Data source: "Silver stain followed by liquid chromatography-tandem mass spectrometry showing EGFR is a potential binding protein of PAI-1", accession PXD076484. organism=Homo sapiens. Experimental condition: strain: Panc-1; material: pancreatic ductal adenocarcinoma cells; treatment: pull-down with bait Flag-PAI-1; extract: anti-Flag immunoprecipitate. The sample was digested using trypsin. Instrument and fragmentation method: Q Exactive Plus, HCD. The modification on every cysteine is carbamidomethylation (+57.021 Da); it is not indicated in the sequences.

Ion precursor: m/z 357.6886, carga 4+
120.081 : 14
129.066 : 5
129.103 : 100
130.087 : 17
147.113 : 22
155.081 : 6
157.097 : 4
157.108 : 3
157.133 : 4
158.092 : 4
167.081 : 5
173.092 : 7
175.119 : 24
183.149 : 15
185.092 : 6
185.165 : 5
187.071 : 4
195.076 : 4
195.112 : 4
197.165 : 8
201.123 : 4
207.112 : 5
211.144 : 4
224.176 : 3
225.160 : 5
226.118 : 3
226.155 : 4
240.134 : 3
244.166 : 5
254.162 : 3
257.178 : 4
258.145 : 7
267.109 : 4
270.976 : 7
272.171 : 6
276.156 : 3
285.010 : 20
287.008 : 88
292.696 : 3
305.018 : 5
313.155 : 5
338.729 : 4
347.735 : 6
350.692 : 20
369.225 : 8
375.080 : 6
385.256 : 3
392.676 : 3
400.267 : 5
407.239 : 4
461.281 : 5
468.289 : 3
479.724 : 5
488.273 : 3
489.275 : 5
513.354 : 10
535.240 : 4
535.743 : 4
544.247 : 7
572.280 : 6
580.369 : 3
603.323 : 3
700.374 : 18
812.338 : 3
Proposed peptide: KLVEMEREHEK
ID confidence: probable, 90%
Formula: C60H102N18O20S
Theoretical neutral mass: 1426.7238 Da
Explained intensity: 31%
Taxon: Homo sapiens
Residues the ladder does not order: K1-V3, M5-E8
Marked peaks:
120.081 : 14 [none]
129.066 : 5 [none]
129.103 : 100 [y1-H2O]
130.087 : 17 [y1-NH3]
147.113 : 22 [y1]
155.081 : 6 [none]
157.097 : 4 [none]
157.108 : 3 [none]
157.133 : 4 [none]
158.092 : 4 [none]
167.081 : 5 [none]
173.092 : 7 [none]
175.119 : 24 [none]
183.149 : 15 [none]
185.092 : 6 [none]
185.165 : 5 [none]
187.071 : 4 [none]
195.076 : 4 [none]
195.112 : 4 [none]
197.165 : 8 [none]
201.123 : 4 [none]
207.112 : 5 [y3 2+]
211.144 : 4 [none]
224.176 : 3 [b2-H2O]
225.160 : 5 [b2-NH3]
226.118 : 3 [none]
226.155 : 4 [none]
240.134 : 3 [none]
244.166 : 5 [none]
254.162 : 3 [none]
257.178 : 4 [none]
258.145 : 7 [y2-H2O]
267.109 : 4 [none]
270.976 : 7 [none]
272.171 : 6 [none]
276.156 : 3 [y2]
285.010 : 20 [none]
287.008 : 88 [none]
292.696 : 3 [none]
305.018 : 5 [none]
313.155 : 5 [none]
338.729 : 4 [none]
347.735 : 6 [none]
350.692 : 20 [none]
369.225 : 8 [none]
375.080 : 6 [none]
385.256 : 3 [none]
392.676 : 3 [none]
400.267 : 5 [none]
407.239 : 4 [none]
461.281 : 5 [none]
468.289 : 3 [none]
479.724 : 5 [y7 2+]
488.273 : 3 [none]
489.275 : 5 [none]
513.354 : 10 [none]
535.240 : 4 [y8-H2O 2+]
535.743 : 4 [y8-H2O 2+ iso1]
544.247 : 7 [y8 2+]
572.280 : 6 [none]
580.369 : 3 [none]
603.323 : 3 [none]
700.374 : 18 [none]
812.338 : 3 [none]